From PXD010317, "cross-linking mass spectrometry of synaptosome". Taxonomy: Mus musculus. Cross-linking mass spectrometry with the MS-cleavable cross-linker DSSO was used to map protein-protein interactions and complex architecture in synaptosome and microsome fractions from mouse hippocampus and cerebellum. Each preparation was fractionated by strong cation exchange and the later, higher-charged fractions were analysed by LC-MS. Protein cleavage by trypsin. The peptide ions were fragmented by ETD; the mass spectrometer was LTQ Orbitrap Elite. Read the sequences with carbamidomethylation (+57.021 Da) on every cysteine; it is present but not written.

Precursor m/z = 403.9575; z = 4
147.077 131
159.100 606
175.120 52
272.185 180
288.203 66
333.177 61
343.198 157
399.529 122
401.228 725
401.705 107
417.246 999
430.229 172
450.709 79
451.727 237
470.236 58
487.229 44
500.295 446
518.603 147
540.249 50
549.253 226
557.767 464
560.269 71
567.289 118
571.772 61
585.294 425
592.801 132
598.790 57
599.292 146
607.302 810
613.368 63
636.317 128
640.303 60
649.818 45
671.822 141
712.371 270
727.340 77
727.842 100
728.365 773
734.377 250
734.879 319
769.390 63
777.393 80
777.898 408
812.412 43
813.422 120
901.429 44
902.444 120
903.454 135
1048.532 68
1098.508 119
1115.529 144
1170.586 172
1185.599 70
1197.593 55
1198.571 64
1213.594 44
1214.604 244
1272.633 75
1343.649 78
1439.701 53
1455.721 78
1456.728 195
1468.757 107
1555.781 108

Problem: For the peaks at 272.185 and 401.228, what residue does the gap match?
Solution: The distance between the peaks is 129.043, which fits the residue mass of glutamate (E), 129.043.

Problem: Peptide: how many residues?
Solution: Its length is 14 residues.

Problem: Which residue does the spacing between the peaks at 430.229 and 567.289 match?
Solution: Gap of 137.060 observed, consistent with residue mass 137.059 for histidine (H).

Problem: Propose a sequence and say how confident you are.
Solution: EVPSHHPTDPVELR
Confidence in the match: 99%
Could also be: none in contention

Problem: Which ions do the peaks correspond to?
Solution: y(1) = 175.120, y(2) = 288.203, y(3) = 417.246, y(5) = 613.368, z(1) = 159.100, z(2) = 272.185, z(3) = 401.228, z(4) = 500.295, z(6) = 712.371, z(7) = 813.422, z(10)²⁺ = 592.801, z(11)²⁺ = 636.317, z(13)²⁺ = 734.377, c(1) = 147.077, c(3) = 343.198, c(4) = 430.229, c(5) = 567.289, c(8) = 902.444, c(8)²⁺ = 451.727, c(10)²⁺ = 557.767, c(11) = 1213.594, c(11)²⁺ = 607.302, c(12)²⁺ = 671.822, c(13) = 1455.721, c(13)²⁺ = 728.365, z(10)+H = 1185.599, z(11)+H = 1272.633, z(13)+H = 1468.757, z(13)²⁺ M+1 = 734.879, c(8) M+1 = 903.454

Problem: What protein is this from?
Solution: Receptor-type tyrosine-protein phosphatase delta (Ptprd, Q64487), residues 1309 to 1322.

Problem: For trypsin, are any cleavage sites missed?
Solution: None were missed.